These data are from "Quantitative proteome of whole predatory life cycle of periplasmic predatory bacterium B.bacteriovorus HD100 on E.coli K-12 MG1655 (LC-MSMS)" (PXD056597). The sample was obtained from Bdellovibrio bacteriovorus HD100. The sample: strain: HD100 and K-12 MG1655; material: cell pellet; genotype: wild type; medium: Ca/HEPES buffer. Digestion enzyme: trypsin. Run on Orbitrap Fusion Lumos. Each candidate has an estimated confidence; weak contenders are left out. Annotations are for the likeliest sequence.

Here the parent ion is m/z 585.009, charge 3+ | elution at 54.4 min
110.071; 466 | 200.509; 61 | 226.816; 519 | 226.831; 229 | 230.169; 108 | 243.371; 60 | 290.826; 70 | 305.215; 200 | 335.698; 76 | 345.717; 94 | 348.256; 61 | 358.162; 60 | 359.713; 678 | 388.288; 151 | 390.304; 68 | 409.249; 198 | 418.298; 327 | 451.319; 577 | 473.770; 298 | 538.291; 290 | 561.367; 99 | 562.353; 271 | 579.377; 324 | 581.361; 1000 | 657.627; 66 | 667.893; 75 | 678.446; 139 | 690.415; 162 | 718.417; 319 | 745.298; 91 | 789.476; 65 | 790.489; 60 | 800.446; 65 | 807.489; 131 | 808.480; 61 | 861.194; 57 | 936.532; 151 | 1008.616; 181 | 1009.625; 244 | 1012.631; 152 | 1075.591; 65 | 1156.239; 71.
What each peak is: {"110.071": "imm. H", "305.215": "cleaved tag", "358.162": "internal VEE", "359.713": "b3++", "390.304": "a1", "409.249": "b4++", "418.298": "b1", "451.319": "y1", "473.770": "b5++", "538.291": "b6++", "561.367": "y2-H2O", "562.353": "y2-NH3", "579.377": "y2", "581.361": "b2", "678.446": "y3", "718.417": "b3", "789.476": "y4-H2O", "807.489": "y4", "936.532": "y5"}
ID: [+304.2071]-LYHVEEVQK[+304.2071]
Certainty: 99%
Molecular formula: C68[13C]14H131N15[15N]4O22
Theoretical neutral mass: 1752.0067 Da
Intensity explained: 67%
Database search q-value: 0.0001
Protein: Transcriptional regulator, MerR family (merR, Q6MPC6)
Species: Bdellovibrio bacteriovorus
Precursor neutral mass: 1752.005 Da
Residues whose order the peaks leave open: none